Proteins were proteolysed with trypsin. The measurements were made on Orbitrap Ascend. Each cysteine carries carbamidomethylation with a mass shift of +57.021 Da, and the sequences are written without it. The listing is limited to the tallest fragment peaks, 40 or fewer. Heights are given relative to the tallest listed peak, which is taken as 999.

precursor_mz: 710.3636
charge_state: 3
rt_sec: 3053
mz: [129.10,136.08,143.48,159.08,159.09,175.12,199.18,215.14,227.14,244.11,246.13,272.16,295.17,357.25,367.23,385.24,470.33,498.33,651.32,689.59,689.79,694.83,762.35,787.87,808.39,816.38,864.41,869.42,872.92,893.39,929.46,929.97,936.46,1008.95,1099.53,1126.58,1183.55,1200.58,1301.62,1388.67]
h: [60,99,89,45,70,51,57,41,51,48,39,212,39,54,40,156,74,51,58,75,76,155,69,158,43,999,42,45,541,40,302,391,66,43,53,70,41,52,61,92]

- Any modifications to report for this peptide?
  No.

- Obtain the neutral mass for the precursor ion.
  2128.069 Da, the result of (m/z minus 1.00728) times 3.

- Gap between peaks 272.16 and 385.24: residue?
  The separation is 113.08, consistent with leucine or isoleucine (L/I) at residue mass 113.08.

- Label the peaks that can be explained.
  129.10 y1-H2O
136.08 Y immonium
159.08 b2
159.09 W immonium
244.11 int. GW
272.16 b3
357.25 a4
367.23 b4-H2O
385.24 b4
470.33 a5
498.33 b5
651.32 y10 2+
694.83 y11 2+
787.87 y12 2+
816.38 y13 2+
864.41 y14-NH3 2+
869.42 b15-NH3 2+
872.92 y14 2+
929.46 y15 2+
929.97 y15 2+ M+1
936.46 y7
1099.53 y8
1183.55 y9-NH3
1200.58 y9
1301.62 y10
1388.67 y11

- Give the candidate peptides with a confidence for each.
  {"TGILLGWSTTYQNRYNNK": "very high, 99%"}